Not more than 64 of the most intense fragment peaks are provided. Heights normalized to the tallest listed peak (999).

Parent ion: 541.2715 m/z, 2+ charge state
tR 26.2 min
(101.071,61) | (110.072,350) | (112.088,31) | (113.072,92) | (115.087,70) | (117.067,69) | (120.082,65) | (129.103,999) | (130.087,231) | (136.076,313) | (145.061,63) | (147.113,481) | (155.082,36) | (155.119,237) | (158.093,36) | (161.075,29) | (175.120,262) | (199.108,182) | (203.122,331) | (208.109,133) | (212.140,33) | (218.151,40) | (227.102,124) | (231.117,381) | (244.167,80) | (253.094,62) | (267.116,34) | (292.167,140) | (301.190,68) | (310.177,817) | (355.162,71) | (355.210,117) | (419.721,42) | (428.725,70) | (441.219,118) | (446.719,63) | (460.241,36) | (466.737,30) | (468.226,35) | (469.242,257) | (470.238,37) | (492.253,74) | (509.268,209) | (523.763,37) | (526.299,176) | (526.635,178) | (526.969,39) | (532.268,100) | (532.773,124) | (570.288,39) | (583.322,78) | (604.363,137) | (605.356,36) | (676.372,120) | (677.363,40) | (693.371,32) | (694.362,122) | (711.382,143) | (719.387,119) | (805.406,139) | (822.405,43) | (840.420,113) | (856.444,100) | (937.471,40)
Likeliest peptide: GSPQ(+0.98)QIDHAK
ID confidence: 0.99
Mods: deamidation on Q4; Precursor mass error: +7.8 ppm; Organism: Homo sapiens; Measured neutral mass: 1080.528 Da
Fragment matches: 129.103 (y1-H2O) | 147.113 (y1) | 110.072 (H immonium) | 469.242 (y8²⁺) | 130.087 (y1-NH3) | 711.382 (y6) | 292.167 (y5²⁺) | 532.773 (parent-H2O²⁺ M+1) | 694.362 (y6-NH3) | 355.210 (y3) | 840.420 (y7) | 532.268 (parent-H2O²⁺) | 583.322 (y5) | 355.162 (PQ(+0.98)Q internal) | 117.067 (a2) | 145.061 (b2) | 101.071 (Q immonium) | 822.405 (y7-H2O) | 218.151 (y2) | 937.471 (y8) | 470.238 (y4) | 460.241 (y8-H2O²⁺) | 693.371 (y6-H2O)

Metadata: Sampled organism(s): Homo sapiens. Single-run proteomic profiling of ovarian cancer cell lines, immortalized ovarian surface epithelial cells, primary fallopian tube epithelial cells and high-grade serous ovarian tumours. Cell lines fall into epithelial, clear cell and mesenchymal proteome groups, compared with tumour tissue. Protein cleavage by trypsin. For these spectra the fragmentation method was HCD.